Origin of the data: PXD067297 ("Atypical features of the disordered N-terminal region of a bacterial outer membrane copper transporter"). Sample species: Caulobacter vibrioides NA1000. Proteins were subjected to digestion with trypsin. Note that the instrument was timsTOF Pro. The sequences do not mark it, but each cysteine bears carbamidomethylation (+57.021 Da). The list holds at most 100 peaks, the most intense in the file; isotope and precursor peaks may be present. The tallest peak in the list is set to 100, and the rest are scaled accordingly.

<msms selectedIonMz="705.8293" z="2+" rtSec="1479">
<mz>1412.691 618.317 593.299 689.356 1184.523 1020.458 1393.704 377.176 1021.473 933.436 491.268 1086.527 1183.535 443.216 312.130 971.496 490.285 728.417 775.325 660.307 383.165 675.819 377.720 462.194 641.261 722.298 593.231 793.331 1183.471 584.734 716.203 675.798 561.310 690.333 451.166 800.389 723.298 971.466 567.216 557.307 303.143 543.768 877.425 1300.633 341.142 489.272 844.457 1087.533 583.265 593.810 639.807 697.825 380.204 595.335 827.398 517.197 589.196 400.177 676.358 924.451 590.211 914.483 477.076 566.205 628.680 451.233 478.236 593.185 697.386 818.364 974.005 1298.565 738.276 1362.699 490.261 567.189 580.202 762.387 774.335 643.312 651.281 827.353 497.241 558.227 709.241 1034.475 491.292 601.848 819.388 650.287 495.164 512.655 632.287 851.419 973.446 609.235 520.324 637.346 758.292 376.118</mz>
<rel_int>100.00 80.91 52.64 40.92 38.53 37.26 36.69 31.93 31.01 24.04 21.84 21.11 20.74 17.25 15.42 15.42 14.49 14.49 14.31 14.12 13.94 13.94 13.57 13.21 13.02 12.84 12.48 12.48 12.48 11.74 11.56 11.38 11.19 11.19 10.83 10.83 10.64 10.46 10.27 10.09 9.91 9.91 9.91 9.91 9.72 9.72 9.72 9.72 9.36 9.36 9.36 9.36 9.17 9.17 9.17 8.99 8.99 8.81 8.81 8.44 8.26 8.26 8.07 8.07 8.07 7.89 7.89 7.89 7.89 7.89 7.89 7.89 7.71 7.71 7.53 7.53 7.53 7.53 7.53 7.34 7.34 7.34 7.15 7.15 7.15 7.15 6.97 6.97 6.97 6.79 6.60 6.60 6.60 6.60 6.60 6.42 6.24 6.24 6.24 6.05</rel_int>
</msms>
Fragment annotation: 377.176: y3; 490.261: y4; 561.310: y5; 618.317: y6; 689.356: y7; 933.436: y9; 1020.458: y10; 1183.535: y11; 478.236: b4; 722.298: b6; 793.331: b7; 1034.475: b10; 800.389: y8-H2O; 583.265: y11-H2O^2+; 775.325: b7-H2O; 723.298: b6 isotope
Call: LNYSDEAGAISDR (confidence 99%)
Chemical formula: C58H91N17O24
Error: +1.2 ppm
Share of listed intensity explained: 25%
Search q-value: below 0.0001
Protein match: DeoR-family transcriptional regulator (CCNA_02397, A0A0H3CAJ7)
Protein positions: 153-165
Protein's organism: Caulobacter vibrioides
Precursor neutral mass: 1409.644 Da